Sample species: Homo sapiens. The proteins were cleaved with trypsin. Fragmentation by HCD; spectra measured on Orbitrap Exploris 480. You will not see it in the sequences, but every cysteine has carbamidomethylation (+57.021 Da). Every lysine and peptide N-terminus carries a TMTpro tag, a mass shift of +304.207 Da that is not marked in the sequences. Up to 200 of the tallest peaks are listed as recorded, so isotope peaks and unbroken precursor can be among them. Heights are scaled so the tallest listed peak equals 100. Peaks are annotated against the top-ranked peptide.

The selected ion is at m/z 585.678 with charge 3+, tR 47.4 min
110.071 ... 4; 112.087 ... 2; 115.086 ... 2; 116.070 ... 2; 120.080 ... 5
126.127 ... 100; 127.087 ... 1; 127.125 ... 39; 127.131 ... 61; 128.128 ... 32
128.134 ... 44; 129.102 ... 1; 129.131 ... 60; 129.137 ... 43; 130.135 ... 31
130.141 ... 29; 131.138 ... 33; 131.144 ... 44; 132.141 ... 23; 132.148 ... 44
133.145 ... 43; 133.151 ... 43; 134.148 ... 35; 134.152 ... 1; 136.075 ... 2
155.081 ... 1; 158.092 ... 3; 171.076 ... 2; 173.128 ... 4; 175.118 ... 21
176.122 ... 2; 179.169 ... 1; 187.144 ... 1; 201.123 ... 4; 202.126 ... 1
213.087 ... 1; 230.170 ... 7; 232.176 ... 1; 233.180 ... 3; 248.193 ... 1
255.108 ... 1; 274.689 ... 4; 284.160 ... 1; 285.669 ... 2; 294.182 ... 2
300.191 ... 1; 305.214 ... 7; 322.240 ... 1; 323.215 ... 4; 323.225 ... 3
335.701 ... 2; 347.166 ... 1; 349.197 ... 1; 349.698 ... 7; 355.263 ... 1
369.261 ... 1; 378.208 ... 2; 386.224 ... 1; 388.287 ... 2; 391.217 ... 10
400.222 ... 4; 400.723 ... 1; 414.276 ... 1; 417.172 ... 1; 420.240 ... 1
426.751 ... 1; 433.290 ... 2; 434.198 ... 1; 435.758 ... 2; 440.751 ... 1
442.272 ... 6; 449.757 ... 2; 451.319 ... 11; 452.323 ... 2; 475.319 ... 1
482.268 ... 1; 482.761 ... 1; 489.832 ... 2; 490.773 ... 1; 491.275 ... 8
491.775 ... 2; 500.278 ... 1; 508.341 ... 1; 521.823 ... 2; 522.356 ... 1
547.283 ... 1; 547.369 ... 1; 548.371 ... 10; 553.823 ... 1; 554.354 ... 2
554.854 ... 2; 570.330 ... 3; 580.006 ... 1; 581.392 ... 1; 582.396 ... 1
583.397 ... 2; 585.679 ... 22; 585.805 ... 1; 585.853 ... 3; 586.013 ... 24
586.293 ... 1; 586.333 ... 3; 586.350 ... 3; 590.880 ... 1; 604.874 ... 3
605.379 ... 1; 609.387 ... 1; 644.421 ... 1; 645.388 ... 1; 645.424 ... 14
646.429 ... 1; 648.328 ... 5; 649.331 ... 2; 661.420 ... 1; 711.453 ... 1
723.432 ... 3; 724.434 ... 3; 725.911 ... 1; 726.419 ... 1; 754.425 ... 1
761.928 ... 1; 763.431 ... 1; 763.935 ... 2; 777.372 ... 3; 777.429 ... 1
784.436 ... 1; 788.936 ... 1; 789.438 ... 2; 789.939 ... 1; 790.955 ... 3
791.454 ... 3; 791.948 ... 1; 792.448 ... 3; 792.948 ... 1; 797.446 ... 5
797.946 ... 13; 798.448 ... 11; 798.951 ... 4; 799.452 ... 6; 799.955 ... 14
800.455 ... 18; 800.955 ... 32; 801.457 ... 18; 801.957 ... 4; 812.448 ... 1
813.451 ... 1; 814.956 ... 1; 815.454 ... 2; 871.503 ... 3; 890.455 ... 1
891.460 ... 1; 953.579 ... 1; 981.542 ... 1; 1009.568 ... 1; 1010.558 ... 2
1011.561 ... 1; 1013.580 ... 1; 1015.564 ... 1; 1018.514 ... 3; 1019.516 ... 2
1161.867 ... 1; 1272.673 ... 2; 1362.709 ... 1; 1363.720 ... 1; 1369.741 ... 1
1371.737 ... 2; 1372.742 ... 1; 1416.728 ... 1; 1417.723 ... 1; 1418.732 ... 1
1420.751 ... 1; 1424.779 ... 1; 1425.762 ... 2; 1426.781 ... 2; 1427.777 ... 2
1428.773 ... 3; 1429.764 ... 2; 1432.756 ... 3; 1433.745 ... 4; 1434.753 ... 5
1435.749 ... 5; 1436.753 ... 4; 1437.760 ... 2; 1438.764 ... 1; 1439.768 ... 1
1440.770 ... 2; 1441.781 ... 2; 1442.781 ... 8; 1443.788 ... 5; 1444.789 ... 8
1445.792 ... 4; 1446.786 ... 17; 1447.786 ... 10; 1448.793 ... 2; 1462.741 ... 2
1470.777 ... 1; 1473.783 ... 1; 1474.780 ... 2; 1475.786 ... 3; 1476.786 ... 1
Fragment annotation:
112.087,immonium R-NH3
126.127,tag reporter
127.125,tag reporter
127.131,tag reporter
128.128,tag reporter
128.134,tag reporter
129.131,tag reporter
129.137,tag reporter
130.135,tag reporter
130.141,tag reporter
131.138,tag reporter
131.144,tag reporter
132.141,tag reporter
132.148,tag reporter
133.145,tag reporter
133.151,tag reporter
134.148,tag reporter
134.152,tag reporter
158.092,y1-NH3
175.118,y1
176.122,y1 iso1
305.214,intact tag
347.166,y3
369.261,b1²⁺
417.172,y4-NH3
433.290,b2²⁺
434.198,y4
489.832,b3²⁺
547.283,y5
554.354,b4²⁺
554.854,b4²⁺ iso1
580.006,precursor-NH3³⁺
585.679,precursor³⁺
586.013,precursor³⁺ iso1
586.350,precursor³⁺ iso2
604.874,b5²⁺
605.379,b5²⁺ iso1
648.328,y6
649.331,y6 iso1
661.420,b6²⁺
724.434,b8-H2O²⁺
777.372,y7
790.955,b9²⁺
791.454,b9²⁺ iso1
890.455,y8
891.460,y8 iso1
1018.514,y9
1019.516,y9 iso1
Proposed sequence: KQLETLSGDR (prob. 90%)
Molecular formula: C63[13C]14H133N17[15N]4O24; Theoretical neutral mass: 1754.0183 Da; Residues the ladder does not order: G8-D9